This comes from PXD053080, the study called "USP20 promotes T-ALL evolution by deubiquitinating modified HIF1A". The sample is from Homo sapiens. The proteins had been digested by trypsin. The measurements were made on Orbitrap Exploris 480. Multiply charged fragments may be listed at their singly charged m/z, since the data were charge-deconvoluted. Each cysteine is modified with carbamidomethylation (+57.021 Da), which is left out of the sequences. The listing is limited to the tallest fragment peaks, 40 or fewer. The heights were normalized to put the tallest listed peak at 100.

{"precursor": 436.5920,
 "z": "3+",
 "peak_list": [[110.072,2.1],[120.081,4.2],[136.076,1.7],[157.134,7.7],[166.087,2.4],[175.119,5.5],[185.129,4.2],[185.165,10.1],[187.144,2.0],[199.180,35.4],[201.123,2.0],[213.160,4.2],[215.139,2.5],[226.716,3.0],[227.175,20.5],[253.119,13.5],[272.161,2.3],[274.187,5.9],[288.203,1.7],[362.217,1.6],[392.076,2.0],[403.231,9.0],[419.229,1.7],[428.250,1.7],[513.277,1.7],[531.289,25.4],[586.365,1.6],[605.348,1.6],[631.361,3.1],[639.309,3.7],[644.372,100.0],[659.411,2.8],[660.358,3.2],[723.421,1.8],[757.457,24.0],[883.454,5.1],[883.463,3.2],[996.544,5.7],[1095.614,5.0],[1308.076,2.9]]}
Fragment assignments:
m/z 175.119: y1 +R
m/z 288.203: y2 +L
m/z 586.365: y5 +QAV
m/z 723.421: y6 +H
m/z 362.217: y6²⁺
m/z 883.454: y7 +C
m/z 996.544: y8 +I
m/z 1095.614: y9 +V
m/z 213.160: b2 +VL
m/z 185.165: a2
m/z 110.072: immonium H
Shortlist:
#1 VLVICHQAVLR (prob. 90%)
Modifications: only the fixed ones
Chemical formula: C58H102N18O14S
Mass error: -0.1 ppm
Share of listed intensity explained: 13%
Specificity: one end was not made by the enzyme
Residues the ladder does not order: V1-L2, Q7-V9